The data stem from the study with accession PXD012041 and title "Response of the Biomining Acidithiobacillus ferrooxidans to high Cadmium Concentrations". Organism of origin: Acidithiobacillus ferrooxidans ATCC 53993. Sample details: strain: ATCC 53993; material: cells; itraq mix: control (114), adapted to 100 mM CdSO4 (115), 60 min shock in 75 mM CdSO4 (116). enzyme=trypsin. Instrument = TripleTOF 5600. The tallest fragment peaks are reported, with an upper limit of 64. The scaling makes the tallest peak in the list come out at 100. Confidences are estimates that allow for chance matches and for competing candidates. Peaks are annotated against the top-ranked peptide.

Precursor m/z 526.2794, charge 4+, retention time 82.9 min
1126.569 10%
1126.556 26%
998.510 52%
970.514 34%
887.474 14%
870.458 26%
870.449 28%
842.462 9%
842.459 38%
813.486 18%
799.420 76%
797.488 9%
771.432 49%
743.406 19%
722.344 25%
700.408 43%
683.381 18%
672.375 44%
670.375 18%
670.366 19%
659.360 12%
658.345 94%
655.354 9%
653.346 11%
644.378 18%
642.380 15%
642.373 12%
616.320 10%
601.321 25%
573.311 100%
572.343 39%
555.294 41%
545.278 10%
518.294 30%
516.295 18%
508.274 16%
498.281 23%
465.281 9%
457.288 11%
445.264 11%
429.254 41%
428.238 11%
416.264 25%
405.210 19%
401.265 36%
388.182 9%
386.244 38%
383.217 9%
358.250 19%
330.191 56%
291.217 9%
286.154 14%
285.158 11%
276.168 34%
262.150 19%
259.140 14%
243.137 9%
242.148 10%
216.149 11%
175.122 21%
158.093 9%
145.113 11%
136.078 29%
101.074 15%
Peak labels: 175.12 y1 +R, 416.26 y3 +IQ, 572.34 y5 +GV, 700.41 y6 +Q, 813.49 y7 +L, 445.26 b3 +(+144.10)-GRS, 670.38 b5 +PQ, 799.42 b6 +E, 870.46 b7 +A, 998.51 b8 +Q, 1126.57 b9 +Q, 158.09 y1-NH3, 286.15 y2-NH3, 683.38 y6-NH3, 428.24 b3-NH3, 653.35 b5-NH3, 642.38 a5, 842.46 a7, 970.51 a8, 285.16 internal QGV, 405.21 internal QYL, 136.08 imm. Y
Leading candidate: (+144.10)-GRSPQEAQQYLQGVIQR, 99%
PTMs: an iTRAQ 4-plex tag on the N-terminus | Precursor error: -12.6 ppm | Explained intensity: 35% | Backbone bonds with an ion: 11 of 16 | Measured neutral mass: 2101.088 Da | Residues whose order the peaks leave open: G1-S3, P4-Q5, G13-V14, I15-Q16